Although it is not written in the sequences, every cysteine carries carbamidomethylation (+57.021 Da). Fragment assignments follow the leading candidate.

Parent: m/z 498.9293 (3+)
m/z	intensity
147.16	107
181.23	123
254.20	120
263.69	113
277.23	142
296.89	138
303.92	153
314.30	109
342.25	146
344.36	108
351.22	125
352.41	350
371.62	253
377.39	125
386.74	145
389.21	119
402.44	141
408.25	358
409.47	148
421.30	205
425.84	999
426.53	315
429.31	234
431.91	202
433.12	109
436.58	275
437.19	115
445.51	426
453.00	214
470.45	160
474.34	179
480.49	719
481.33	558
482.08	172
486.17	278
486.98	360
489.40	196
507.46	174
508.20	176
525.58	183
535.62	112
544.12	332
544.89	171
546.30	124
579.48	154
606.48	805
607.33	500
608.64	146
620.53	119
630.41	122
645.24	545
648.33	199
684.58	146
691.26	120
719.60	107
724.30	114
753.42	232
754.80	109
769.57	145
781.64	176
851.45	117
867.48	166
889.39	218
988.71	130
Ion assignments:
mz,ion
425.84,y8++
606.48,y6
645.24,b5
445.51,b7++
408.25,y4
544.12,b9++
371.62,b6++
429.31,b3
753.42,y7
889.39,b7
507.46,y5
303.92,y6++
377.39,y7++
351.22,y3
147.16,y1
Peptide call: KHYSEPFVVGGFK (confident)
Molecular formula: C72H103N17O18 | Calculated monoisotopic mass: 1493.7667 Da | Precursor error: -0.4 ppm | Matched intensity: 35% | Bond coverage: 8 of 12 | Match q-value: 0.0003 | Residues the ladder does not order: K1-Y3, S4-E5, G11-F12

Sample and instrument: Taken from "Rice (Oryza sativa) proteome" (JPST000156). The biological material was derived from Oryza sativa. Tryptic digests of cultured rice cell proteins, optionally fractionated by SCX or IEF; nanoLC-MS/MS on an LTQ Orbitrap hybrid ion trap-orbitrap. The sample: material: undifferentiated cultured cells; extract: tryptic digest. The peptides come from proteins digested with trypsin. The measurements were made on LTQ Orbitrap. Fragments were measured at unit resolution, so match them within 0.5 m/z.